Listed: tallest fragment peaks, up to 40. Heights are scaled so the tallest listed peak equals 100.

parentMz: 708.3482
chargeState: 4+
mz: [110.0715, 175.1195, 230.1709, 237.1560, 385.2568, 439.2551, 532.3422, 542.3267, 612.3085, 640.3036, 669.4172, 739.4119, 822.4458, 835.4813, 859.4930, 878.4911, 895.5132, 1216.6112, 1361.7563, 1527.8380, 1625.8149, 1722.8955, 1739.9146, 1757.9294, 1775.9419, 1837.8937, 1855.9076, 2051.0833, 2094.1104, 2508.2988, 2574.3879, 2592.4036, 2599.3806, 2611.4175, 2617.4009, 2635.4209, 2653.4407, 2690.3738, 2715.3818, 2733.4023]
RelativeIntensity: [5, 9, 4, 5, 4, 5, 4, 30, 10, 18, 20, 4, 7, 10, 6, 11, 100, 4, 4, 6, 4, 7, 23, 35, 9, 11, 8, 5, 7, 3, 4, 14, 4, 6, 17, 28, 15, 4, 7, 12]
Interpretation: [+229.1629]-SRS[+79.9663]PITTNHRPS[+79.9663]PDPEQRPLR [more likely than not, 80%]
Precursor neutral mass: 2829.364 Da
Explained peaks: 895.5132 y7; 542.3267 b3-H3PO4; 669.4172 y5; 640.3036 b3; 878.4911 y7-NH3; 1837.8937 b14-H3PO4; 612.3085 a3; 175.1195 y1; 439.2551 y7-H2O++; 110.0715 immonium H; 237.1560 b2++; 385.2568 y3; 1361.7563 b10-H3PO4; 1625.8149 b12-H3PO4; 230.1709 tag ion

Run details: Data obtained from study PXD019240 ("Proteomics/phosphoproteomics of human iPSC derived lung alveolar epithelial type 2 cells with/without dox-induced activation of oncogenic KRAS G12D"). The material is from Homo sapiens. Conditions of this sample: strain: iPSC line with NKX2-1 GFP and SFTPC tdTomato reporters; material: iPSC-derived alveolar epithelial type 2 cells; genotype: doxycycline-inducible KRAS G12D in AAVS1; extract: phosphopeptide enrichment; tmt mix: doxycycline vs vehicle. Peptides were produced with trypsin as the protease. Source instrument: Q Exactive HF-X. The peak lists were processed by MaxQuant, which moves fragments of known charge to their 1+ m/z.